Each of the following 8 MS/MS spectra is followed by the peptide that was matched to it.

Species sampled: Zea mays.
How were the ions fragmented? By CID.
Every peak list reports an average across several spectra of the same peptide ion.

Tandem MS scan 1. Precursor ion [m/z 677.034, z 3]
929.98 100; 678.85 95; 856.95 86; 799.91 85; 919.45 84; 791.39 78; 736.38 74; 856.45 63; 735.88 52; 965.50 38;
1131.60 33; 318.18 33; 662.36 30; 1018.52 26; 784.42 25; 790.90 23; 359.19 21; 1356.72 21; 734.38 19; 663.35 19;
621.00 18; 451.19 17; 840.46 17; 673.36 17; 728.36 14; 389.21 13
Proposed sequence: VAFLQNPQLVQEFRPDK
Match probability: 0.99
Modified residues: none
Intensity explained: 89%
Bonds covered: 12 of 16
Residues the ladder does not order: P7-Q8, F13-R14, P15-K17
Matched peaks: 929.98 = y15++, 678.85 = y11++, 856.95 = y14++ isotope, 799.91 = y13++, 919.45 = y7, 791.39 = y6, 736.38 = y12++ isotope, 856.45 = y14++, 735.88 = y12++, 965.50 = y16++, 1131.60 = y9, 318.18 = b3, 662.36 = y5, 1018.52 = y8, 790.90 = y13-H2O++, 359.19 = y3, 1356.72 = y11, 663.35 = y5 isotope, 673.36 = b6

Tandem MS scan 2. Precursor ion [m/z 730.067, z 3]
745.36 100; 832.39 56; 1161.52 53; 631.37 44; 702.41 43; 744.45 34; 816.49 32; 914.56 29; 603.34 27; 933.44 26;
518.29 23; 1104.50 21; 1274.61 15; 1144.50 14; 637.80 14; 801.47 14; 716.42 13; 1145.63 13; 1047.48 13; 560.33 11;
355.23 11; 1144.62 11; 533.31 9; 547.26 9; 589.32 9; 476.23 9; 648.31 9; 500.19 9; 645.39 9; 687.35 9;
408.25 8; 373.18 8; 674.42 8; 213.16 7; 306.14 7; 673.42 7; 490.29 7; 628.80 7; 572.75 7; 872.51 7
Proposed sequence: VIAAYLLAVLGGNTSPTADDVK
Match probability: 0.99
Modified residues: none
Intensity explained: 70%
Bonds covered: 15 of 21
Protein match: Large ribosomal subunit protein P2B (RPP2B, O24415)
Residues the ladder does not order: V1-I2, A8-V9, D19-K22
Matched peaks: 745.36 = y7, 832.39 = y8, 1161.52 = y12, 631.37 = b6, 744.45 = b7, 914.56 = b9, 933.44 = y9, 518.29 = b5, 1104.50 = y11, 1274.61 = y13, 1144.50 = y12-NH3, 637.80 = y13++, 1047.48 = y10, 355.23 = b4, 547.26 = y5, 476.23 = y4, 648.31 = y6, 500.19 = int PTADD, 373.18 = y7++, 213.16 = b2, 306.14 = int AAY, 490.29 = a5, 628.80 = y13-H2O++, 572.75 = y12-NH3++

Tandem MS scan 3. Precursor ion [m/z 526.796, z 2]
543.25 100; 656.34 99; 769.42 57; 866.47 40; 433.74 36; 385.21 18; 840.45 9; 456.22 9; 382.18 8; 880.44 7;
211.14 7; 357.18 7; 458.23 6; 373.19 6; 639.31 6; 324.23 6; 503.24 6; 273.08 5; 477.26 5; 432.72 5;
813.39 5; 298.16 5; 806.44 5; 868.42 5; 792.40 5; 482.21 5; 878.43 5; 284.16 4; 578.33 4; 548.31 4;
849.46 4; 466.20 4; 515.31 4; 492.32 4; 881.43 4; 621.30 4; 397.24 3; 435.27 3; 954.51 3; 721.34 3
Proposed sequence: VSPLLSGHSR
Match probability: 0.99
Modified residues: none
Intensity explained: 75%
Bonds covered: 6 of 9
Residues the ladder does not order: G7-R10
Matched peaks: 543.25 = y5, 656.34 = y6, 769.42 = y7, 866.47 = y8, 433.74 = y8++, 385.21 = y7++, 456.22 = y4, 382.18 = y3-NH3, 211.14 = int PL, 639.31 = y6-NH3, 477.26 = y9++, 284.16 = b3, 397.24 = b4

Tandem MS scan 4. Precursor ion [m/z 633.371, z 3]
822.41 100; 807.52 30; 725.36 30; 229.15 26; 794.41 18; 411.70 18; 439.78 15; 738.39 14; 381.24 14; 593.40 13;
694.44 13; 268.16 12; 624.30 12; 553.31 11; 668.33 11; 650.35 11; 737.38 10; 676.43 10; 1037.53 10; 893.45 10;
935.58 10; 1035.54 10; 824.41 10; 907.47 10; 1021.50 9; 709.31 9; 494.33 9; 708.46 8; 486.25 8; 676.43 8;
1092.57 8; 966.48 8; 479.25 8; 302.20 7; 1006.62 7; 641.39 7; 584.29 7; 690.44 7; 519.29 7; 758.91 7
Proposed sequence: VPAVLLTLAGAAPGNGIAHR
Match probability: 0.90
Modified residues: none
Intensity explained: 25%
Bonds covered: 7 of 19
Residues the ladder does not order: V1-A3, V4-L6, A9-G10, A12-N15, G16-R20
Matched peaks: 807.52 = b8, 381.24 = int PAVL, 593.40 = b6, 694.44 = b7, 268.16 = b3, 553.31 = y5, 650.35 = y6-NH3, 935.58 = b10, 494.33 = int PAVLL, 676.43 = b7-H2O, 1006.62 = b11

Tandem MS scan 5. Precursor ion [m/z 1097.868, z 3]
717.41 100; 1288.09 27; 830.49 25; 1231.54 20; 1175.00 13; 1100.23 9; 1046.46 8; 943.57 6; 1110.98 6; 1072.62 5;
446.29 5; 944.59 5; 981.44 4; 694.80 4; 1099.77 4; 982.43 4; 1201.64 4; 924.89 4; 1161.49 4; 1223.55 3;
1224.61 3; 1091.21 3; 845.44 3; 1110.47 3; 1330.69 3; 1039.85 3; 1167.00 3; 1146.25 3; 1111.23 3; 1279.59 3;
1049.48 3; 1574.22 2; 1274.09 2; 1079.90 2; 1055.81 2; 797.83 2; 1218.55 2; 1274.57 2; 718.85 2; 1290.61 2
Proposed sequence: TYASHADVGVSESTWQELEEELIPSSSIVK
Match probability: 0.90
Modified residues: none
Intensity explained: 74%
Bonds covered: 8 of 29
Residues the ladder does not order: T1-E17, P24-S26, S27-K30
Matched peaks: 717.41 = y7, 1288.09 = b23++, 830.49 = y8, 1231.54 = b22++, 1175.00 = b21++, 943.57 = y9, 1110.98 = b20++ isotope, 1072.62 = y10, 446.29 = y4, 944.59 = y9 isotope, 981.44 = b18++, 1201.64 = y11, 924.89 = b17++, 1110.47 = b20++, 1330.69 = y12, 1279.59 = b23-NH3++

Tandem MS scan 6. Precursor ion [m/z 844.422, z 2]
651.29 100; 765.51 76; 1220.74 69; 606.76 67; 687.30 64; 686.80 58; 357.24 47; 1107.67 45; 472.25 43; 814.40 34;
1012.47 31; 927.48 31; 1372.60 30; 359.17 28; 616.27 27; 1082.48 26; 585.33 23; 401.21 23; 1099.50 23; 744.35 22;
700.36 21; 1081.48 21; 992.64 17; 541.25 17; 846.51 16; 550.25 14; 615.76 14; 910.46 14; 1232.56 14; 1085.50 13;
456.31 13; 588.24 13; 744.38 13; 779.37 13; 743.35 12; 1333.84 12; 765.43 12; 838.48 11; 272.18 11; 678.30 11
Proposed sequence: WLTPNEDGVSMAALAL
Match probability: 0.90
Modified residues: none
Intensity explained: 14%
Bonds covered: 4 of 15
Protein match: Caffeic acid 3-O-methyltransferase (COMT, Q06509)
Residues the ladder does not order: W1-T3, P4-V9, M11-A13, L14-L16
Matched peaks: 1012.47 = b9, 1372.60 = b13, 1082.48 = b10-NH3, 401.21 = b3, 1099.50 = b10, 1081.48 = b10-H2O, 272.18 = a2

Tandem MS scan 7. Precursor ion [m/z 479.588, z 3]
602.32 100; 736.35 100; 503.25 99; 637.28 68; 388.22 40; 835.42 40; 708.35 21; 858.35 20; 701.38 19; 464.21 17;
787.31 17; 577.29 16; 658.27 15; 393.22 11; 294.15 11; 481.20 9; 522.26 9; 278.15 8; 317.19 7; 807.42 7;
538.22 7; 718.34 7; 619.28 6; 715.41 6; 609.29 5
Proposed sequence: VGHVEDVVVDAAAR
Match probability: 0.99
Modified residues: none
Intensity explained: 84%
Bonds covered: 9 of 13
Residues the ladder does not order: V1-H3, A12-R14
Matched peaks: 602.32 = y6, 736.35 = b7, 503.25 = y5, 637.28 = b6, 388.22 = y4, 835.42 = b8, 708.35 = a7, 701.38 = y7, 393.22 = b4, 294.15 = b3, 481.20 = int HVED, 522.26 = b5, 317.19 = y3, 807.42 = a8, 718.34 = b7-H2O, 619.28 = b6-H2O, 609.29 = a6

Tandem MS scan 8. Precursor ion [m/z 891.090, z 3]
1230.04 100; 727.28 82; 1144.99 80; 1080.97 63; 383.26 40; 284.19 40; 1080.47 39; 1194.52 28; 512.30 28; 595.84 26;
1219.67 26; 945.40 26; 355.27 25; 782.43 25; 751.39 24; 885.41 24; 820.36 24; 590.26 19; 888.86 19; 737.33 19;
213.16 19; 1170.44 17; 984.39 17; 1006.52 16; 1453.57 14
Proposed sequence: VIAVEGNVISHVPGEGESC[Carbamidomethyl]FDWNR
Match probability: 0.90
Modified residues: carbamidomethylation on C19
Intensity explained: 92%
Bonds covered: 11 of 23
Residues the ladder does not order: V1-I2, G6-V8, S10-V12, P13-E15, G16-E17, S18-C19, D21-R24
Matched peaks: 1230.04 = y22++, 727.28 = y12++, 1144.99 = y20++, 1080.97 = y19++ isotope, 383.26 = b4, 284.19 = b3, 1080.47 = y19++, 1194.52 = y21++, 512.30 = b5, 945.40 = y16++, 355.27 = a4, 782.43 = b8, 751.39 = b15++, 885.41 = precursor-NH3+++, 820.36 = y22+++, 590.26 = y4, 888.86 = y15++, 737.33 = y5, 213.16 = b2, 1170.44 = y9, 984.39 = y7, 1453.57 = y12